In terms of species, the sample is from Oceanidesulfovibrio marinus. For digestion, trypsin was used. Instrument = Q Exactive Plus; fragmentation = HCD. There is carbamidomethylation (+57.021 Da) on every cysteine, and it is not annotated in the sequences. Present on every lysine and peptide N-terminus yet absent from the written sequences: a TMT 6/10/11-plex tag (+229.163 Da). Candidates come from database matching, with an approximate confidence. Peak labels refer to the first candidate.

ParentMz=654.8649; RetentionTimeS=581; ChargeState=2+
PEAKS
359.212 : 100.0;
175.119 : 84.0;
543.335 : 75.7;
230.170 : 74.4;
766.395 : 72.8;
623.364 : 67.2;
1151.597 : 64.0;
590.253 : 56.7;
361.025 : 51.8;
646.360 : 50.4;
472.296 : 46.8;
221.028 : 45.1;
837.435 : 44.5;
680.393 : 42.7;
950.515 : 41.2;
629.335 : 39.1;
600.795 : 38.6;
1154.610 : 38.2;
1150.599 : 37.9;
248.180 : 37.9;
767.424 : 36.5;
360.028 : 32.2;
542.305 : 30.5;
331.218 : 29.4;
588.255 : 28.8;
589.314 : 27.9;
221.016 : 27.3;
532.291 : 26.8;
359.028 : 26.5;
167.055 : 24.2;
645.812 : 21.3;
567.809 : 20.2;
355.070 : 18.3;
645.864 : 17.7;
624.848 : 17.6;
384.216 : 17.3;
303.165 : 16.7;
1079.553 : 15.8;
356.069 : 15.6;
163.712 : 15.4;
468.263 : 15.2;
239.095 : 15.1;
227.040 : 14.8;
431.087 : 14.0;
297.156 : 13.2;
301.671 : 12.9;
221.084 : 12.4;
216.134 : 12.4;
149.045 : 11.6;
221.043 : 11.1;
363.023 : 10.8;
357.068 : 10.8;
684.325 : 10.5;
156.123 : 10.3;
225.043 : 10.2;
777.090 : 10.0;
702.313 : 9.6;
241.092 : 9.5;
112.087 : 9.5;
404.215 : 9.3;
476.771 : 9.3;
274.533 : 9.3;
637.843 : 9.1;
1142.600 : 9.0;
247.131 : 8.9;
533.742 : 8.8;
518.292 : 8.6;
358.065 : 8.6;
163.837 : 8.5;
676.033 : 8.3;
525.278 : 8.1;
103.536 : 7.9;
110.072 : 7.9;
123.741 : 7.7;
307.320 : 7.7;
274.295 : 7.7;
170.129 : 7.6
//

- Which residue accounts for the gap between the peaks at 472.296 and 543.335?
  The gap comes to 71.039. The residue that fits is alanine (A), residue mass 71.037.

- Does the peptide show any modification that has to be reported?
  No.

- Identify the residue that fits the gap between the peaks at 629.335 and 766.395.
  With a residue mass of 137.059, histidine (H) matches the gap of 137.060.

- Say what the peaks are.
  175.119 → y1+
542.305 → y5+
629.335 → y6+
766.395 → y7+
837.435 → y8+
950.515 → y9+
359.212 → b1+
472.296 → b2+
543.335 → b3+
680.393 → b4+
767.424 → b5+
384.216 → b5++
468.263 → b7++
532.291 → b8++
567.809 → b9++
525.278 → y5-NH3+
331.218 → a1+
645.864 → precursor-H2O++
297.156 → internal-PAQ
110.072 → immonium H
112.087 → immonium R-NH3
230.170 → whole tag

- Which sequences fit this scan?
  ELAHSPAQAR
ID confidence: secure, 99%